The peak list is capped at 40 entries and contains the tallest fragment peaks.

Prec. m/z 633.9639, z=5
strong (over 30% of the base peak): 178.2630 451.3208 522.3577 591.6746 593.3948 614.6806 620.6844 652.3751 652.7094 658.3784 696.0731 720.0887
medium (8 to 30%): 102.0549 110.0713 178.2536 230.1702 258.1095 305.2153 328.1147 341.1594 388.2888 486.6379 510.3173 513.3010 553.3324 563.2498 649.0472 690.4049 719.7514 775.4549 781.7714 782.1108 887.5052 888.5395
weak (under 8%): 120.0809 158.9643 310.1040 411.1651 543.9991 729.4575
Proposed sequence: (+304.21)-VLEELHK(+304.21)AEDSLLAADETAAK(+304.21)
ID confidence: 0.99
Modified residues: a TMTpro tag on the N-terminus, a TMTpro tag on K7 and a TMTpro tag on K21
Error: +2.5 ppm
Matched intensity: 63%
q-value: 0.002
From protein: Tropomyosin 1, alpha (Tpm1, F8WID5)
Taxon: Mus musculus
Residues whose order the peaks leave open: V1-E4, A15-D16, E17-T18
Interpreted peaks:
| m/z | ion |
|---|---|
| 102.0549 | immonium E |
| 110.0713 | immonium H |
| 258.1095 | internal-AAD |
| 305.2153 | tag ion |
| 451.3208 | y1+ |
| 486.6379 | b7+++ |
| 510.3173 | b8+++ |
| 513.3010 | b6++ |
| 522.3577 | y2+ |
| 553.3324 | b9+++ |
| 591.6746 | b10+++ |
| 593.3948 | y3+ |
| 620.6844 | b11+++ |
| 658.3784 | b12+++ |
| 696.0731 | b13+++ |
| 719.7514 | b14+++ |
| 720.0887 | b14+++ M+1 |
| 729.4575 | b7++ |
| 775.4549 | b4+ |
| 781.7714 | b16+++ |
| 782.1108 | b16+++ M+1 |
| 888.5395 | b5+ |

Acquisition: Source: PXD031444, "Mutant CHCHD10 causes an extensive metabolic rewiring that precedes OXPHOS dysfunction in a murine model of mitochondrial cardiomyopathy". The sample derives from Mus musculus. Sample conditions: material: heart. Digestion enzyme: trypsin. Instrument: Orbitrap Fusion Lumos (fragmentation by HCD).